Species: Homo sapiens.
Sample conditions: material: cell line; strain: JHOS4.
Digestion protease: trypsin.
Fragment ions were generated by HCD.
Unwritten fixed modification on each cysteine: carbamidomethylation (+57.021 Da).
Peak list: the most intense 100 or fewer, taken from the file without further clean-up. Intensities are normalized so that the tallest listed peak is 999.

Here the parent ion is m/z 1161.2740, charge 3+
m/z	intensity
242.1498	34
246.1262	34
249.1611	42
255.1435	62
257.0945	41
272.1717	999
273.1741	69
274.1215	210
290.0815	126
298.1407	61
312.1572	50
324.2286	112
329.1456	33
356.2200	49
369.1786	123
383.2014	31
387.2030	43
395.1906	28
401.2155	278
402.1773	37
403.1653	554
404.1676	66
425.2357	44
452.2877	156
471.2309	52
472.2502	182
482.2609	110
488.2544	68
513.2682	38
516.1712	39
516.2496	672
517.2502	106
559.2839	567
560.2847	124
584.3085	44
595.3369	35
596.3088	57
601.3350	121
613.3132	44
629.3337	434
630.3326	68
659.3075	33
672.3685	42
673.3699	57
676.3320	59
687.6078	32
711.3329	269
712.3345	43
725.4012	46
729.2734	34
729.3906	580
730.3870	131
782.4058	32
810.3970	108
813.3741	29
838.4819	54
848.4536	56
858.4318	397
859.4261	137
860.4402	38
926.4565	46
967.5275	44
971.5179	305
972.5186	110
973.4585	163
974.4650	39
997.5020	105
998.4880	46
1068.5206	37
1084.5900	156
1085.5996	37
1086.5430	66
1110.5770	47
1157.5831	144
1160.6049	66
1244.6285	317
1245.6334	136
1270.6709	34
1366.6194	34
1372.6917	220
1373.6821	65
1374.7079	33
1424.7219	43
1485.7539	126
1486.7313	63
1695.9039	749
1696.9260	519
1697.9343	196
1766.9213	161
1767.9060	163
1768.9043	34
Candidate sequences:
* ICELLPEAAIN[Deamidated]DVYLAPLLQCLIEGLSAEPR 0.85
* ICELLPEAAINDVYLAPLLQCLIEGLSAEPR as its M+1 isotope 0.15
Either deamidation, or the instrument picked a heavier isotope.
Modifications: deamidation on N11 | Elemental formula: C155H253N37O49S2 | Mass error: +3.4 ppm | Intensity explained: 73% | Bonds covered: 21 of 30 | Protein's organism: Homo sapiens | Residues whose order the peaks leave open: I1-C2, P6-A8, N11-L15, P17-L18, P30-R31
Annotated peaks (top candidate):
- internal LQ, 242.1498
- a2, 246.1262
- y2-NH3, 255.1435
- y2, 272.1717
- y2 isotope, 273.1741
- b2, 274.1215
- internal CE, 290.0815
- internal PEA, 298.1407
- internal LLP, 324.2286
- internal ELL, 356.2200
- internal PEAA, 369.1786
- y3-H2O, 383.2014
- internal CLI, 387.2030
- y3, 401.2155
- internal LQC, 402.1773
- b3, 403.1653
- b3 isotope, 404.1676
- internal PLLQ, 452.2877
- y4, 472.2502
- internal PEAAI, 482.2609
- a4, 488.2544
- b4, 516.2496
- b4 isotope, 517.2502
- y5, 559.2839
- y5 isotope, 560.2847
- a5, 601.3350
- b5, 629.3337
- b5 isotope, 630.3326
- y6, 672.3685
- internal PLLQCL, 725.4012
- y7, 729.3906
- y15(2+), 848.4536
- y8, 858.4318
- b8, 926.4565
- y9, 971.5179
- y9 isotope, 972.5186
- b9, 997.5020
- y10, 1084.5900
- y10 isotope, 1085.5996
- b10, 1110.5770
- y11, 1244.6285
- y11 isotope, 1245.6334
- y12, 1372.6917
- y13, 1485.7539
- y15, 1695.9039
- y16, 1766.9213